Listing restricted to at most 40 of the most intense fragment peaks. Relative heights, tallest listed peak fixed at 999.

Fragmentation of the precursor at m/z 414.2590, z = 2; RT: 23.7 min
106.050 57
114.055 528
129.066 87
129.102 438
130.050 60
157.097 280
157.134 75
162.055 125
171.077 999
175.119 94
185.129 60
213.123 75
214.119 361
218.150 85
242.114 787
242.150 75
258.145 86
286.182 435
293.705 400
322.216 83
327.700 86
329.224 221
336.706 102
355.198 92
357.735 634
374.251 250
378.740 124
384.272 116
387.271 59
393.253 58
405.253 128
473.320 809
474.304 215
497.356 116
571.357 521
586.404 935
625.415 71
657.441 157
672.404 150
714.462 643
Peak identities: y_2 218.150; y_3 374.251; y_4 473.320; y_5 586.404; y_5++ 293.705; y_6 657.441; y_6++ 329.224; y_7 714.462; y_7++ 357.735; b_1 114.055; b_2 171.077; b_3 242.114; b_4 355.198; a_3 214.119; precursor-H2O++ 405.253; int. GA 129.066; int. AL-CO 157.134; int. AL 185.129; int. GAL 242.150; int. VRK 384.272; int. LVRK 497.356
Peptide call: (+42.01)-AGALVRKA
Match confidence: 0.99
Mass error: +1.2 ppm | Explained intensity: 71% | Cleavages seen: 6 of 7 | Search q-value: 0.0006 | Organism: Mus musculus

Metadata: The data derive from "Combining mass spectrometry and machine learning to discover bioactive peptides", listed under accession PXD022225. Sample origin: Mus musculus. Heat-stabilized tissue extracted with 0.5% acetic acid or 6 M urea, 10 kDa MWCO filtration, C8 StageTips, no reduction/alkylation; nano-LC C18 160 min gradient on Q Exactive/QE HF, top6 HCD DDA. Data were acquired on peptides that had not been treated with a protease. Fragmentation by HCD.